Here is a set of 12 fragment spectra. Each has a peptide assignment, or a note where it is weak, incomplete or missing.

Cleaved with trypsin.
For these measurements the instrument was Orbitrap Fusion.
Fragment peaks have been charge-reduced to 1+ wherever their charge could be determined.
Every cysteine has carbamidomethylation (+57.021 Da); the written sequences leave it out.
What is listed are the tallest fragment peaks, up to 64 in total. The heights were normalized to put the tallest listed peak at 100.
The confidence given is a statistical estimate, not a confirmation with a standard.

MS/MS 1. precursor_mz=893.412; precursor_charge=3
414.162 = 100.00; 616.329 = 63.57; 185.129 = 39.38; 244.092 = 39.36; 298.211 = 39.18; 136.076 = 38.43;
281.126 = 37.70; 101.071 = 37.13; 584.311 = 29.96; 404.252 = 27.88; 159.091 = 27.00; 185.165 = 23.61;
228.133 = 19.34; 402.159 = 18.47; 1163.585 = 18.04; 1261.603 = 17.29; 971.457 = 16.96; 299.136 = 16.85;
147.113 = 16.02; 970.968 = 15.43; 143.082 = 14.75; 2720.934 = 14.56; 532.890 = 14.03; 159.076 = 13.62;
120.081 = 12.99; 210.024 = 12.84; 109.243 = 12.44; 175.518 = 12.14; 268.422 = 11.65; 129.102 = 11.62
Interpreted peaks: no ion series assigned
Best candidate: no peptide assigned

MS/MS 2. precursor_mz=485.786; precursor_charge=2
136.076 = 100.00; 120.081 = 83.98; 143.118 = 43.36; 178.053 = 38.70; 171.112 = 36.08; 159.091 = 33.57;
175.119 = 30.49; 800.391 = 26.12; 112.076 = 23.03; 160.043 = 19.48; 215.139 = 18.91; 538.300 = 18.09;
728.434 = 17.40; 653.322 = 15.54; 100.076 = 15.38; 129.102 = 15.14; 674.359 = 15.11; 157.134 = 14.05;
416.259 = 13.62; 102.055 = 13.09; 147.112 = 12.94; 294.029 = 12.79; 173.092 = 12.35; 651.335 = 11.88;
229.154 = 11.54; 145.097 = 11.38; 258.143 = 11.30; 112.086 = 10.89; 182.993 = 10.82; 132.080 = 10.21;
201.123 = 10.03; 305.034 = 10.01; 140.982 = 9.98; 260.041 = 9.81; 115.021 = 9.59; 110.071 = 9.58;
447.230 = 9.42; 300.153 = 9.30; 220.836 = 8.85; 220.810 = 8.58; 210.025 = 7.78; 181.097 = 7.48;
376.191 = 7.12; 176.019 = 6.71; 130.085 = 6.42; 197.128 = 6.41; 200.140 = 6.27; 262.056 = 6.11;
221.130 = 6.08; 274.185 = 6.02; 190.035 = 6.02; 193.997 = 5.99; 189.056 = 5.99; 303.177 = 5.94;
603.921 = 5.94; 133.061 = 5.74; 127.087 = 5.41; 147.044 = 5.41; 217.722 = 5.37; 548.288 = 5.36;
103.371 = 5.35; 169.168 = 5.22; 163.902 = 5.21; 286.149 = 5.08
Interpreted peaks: no ion series assigned
Best candidate: no reliable match

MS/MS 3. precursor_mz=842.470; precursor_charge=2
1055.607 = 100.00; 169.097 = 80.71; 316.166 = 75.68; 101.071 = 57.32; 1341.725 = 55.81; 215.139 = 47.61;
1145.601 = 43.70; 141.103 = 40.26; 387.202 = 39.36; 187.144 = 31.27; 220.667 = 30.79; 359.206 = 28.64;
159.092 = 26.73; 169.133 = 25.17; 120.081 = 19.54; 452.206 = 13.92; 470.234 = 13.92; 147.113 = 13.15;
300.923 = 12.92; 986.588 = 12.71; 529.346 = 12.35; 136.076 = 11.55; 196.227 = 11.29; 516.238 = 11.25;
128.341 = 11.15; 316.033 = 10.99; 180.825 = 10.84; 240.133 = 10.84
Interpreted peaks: no ion series assigned
Best candidate: unknown

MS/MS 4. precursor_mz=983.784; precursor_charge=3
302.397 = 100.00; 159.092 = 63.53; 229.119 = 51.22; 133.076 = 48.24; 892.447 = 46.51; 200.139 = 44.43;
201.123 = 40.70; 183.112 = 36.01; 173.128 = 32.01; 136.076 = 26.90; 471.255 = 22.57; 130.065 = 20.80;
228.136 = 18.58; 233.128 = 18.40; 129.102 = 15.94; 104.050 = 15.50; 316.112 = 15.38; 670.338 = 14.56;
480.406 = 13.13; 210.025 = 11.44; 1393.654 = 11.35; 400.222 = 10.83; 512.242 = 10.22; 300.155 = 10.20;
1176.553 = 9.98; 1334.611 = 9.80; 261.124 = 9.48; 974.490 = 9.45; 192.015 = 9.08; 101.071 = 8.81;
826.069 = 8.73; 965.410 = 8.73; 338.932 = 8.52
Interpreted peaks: no ion series assigned
Best candidate: no peptide assigned

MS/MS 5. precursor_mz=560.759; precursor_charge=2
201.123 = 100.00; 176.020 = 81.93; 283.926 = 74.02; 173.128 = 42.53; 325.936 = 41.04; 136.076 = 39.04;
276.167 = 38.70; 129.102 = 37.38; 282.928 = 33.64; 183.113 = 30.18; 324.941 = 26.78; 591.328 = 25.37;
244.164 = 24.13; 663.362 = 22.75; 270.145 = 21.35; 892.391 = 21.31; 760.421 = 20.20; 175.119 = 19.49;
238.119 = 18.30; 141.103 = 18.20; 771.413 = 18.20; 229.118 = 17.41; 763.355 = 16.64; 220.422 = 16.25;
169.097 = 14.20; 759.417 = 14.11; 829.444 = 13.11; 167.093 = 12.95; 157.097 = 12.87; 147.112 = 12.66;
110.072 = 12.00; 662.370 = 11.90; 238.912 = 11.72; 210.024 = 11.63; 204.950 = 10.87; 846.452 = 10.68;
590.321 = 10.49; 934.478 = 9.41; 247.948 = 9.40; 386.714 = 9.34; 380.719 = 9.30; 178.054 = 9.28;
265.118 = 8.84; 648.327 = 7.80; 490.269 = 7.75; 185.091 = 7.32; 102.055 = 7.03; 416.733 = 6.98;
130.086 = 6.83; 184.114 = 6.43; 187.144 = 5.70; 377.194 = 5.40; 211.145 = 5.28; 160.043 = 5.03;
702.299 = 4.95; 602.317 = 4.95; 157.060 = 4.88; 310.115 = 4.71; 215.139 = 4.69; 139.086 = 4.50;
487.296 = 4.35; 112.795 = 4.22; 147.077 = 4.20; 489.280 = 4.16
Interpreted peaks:
y1 +R 175.119
y2 +T 276.167
y4 +VD 490.269
y6 +SA 648.327
y7 +D 763.355
y8 +E 892.391
b2 +DL 229.118
a2 201.123
immonium E 102.055
Best candidate: DLEDSAVDTR
Chance of being right: 0.85
Order not fixed by the main ion series: D1-L2, S5-A6, V7-D8

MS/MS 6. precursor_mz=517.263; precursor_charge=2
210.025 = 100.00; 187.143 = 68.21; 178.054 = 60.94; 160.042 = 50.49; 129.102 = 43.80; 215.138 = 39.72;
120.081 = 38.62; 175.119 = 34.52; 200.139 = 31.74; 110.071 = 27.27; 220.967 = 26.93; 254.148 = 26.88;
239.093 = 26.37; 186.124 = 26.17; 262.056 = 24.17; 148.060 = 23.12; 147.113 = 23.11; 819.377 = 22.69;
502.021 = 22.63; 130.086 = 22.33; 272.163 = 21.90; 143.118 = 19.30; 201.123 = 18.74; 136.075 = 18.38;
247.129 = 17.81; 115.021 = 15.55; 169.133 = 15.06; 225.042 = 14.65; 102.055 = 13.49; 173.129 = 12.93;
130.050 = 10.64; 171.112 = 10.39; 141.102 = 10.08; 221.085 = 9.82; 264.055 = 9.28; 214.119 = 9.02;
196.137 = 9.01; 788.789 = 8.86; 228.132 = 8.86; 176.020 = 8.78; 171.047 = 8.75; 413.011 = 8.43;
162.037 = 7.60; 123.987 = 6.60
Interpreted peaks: no ion series assigned
Best candidate: no confident match

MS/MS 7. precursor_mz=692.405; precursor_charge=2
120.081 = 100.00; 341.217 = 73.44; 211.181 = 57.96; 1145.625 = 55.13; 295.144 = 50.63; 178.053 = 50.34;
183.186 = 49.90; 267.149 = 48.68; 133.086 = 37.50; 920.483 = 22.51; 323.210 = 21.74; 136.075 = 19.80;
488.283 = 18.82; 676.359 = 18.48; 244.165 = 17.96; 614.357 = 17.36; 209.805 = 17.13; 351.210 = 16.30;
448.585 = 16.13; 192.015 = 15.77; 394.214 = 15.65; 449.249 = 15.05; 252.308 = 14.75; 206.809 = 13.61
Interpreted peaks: no ion series assigned
Best candidate: unidentified

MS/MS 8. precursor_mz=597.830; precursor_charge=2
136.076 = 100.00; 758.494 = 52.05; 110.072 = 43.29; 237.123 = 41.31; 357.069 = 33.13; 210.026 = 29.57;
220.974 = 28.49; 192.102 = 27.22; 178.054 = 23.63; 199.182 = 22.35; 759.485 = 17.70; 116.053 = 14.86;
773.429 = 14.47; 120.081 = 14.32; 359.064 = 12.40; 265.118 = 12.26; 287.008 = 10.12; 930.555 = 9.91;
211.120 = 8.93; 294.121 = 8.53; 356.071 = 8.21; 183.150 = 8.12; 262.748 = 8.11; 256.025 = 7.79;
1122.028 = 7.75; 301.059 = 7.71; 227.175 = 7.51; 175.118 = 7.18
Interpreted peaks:
y1 +R 175.118
y6 758.494
y8 +GD 930.555
b2 +YT 265.118
a2 237.123
internal LI-CO 199.182
internal LI 227.175
immonium F 120.081
immonium Y 136.076
Best candidate: YTGDPLILFR
Chance of being right: 0.55

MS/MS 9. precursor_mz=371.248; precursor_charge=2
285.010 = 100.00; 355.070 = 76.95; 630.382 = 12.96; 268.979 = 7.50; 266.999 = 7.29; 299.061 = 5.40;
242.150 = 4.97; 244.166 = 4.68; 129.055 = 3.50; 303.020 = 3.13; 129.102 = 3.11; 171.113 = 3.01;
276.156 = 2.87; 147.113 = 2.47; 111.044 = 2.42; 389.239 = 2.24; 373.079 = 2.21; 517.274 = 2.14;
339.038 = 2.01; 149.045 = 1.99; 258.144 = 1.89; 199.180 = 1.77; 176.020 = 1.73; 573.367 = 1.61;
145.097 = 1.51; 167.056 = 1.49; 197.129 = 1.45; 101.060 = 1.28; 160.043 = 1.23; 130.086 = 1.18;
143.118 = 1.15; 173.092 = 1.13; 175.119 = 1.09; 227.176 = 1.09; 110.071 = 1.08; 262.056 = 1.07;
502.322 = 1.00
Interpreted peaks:
y1 +K 147.113
y2 +P 244.166
b2 +AT 173.092
y1-H2O 129.102
y1-NH3 130.086
a2 145.097
Best candidate: ATILVPK
Chance of being right: 0.35

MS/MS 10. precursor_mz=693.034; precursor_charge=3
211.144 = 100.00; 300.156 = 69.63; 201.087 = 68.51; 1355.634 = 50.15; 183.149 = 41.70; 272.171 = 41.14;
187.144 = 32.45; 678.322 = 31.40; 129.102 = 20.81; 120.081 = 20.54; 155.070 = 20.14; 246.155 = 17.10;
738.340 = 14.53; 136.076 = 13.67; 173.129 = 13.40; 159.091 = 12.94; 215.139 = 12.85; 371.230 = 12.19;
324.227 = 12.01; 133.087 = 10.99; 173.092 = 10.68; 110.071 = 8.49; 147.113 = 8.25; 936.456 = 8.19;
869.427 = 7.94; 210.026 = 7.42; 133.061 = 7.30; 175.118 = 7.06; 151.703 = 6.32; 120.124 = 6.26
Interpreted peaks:
y1 +R 175.118
y2 +P 272.171
y7 869.427
y12 1355.634
y12(2+) 678.322
b2 +AE 201.087
b3 +V 300.156
a2 173.092
internal PL-CO 183.149
internal PL 211.144
internal PLI 324.227
immonium H 110.071
immonium F 120.081
immonium Y 136.076
Best candidate: AEVVPLIPAGFNPHAYEPR
Chance of being right: 0.90
Order not fixed by the main ion series: A1-E2, V4-I7, P8-N12, P13-E17

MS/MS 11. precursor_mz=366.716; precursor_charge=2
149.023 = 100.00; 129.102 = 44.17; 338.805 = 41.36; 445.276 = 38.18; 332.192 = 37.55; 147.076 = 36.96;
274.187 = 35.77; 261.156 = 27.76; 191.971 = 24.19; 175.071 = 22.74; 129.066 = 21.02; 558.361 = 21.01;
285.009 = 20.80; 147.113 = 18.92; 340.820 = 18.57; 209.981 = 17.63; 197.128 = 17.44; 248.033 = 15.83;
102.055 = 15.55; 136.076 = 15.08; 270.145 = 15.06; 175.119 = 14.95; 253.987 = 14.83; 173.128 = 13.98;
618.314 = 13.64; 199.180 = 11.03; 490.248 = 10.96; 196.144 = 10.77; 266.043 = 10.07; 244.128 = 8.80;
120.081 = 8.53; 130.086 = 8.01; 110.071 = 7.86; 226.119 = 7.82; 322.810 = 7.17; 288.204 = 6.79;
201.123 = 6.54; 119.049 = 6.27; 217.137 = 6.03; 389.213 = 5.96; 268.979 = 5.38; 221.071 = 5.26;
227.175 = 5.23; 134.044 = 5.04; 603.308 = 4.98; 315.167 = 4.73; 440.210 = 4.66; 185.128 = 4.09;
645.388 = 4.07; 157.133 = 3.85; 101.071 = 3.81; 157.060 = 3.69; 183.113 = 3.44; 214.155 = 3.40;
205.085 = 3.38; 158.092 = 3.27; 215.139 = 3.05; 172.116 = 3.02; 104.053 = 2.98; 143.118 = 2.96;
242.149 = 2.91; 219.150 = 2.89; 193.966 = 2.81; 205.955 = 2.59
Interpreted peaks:
y1 +K 147.113
y2 +N 261.156
y3 +A 332.192
y4 +I 445.276
y5 +L 558.361
y6 +S 645.388
b2 +SS 175.071
y1-H2O 129.102
y1-NH3 130.086
y2-NH3 244.128
y3-NH3 315.167
b2-H2O 157.060
b3-H2O 270.145
a2 147.076
Best candidate: SSLIANK
Chance of being right: 0.95
Order not fixed by the main ion series: none

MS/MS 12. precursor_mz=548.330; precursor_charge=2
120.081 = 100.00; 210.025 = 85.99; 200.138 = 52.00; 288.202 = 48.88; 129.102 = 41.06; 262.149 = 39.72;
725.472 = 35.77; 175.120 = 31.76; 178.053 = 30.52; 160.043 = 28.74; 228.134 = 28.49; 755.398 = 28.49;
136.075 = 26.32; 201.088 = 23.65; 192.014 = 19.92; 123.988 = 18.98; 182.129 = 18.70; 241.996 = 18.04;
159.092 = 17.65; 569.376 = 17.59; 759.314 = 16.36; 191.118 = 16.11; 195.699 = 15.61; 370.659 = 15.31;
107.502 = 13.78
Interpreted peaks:
y1 +R 175.120
y2 +I 288.202
y5 +PLA 569.376
y7 +GV 725.472
b2 +AE 201.088
Best candidate: AEGIGVPLAIR
Chance of being right: 0.85
Order not fixed by the main ion series: A1-E2, G3-I4, G5-V6, P7-A9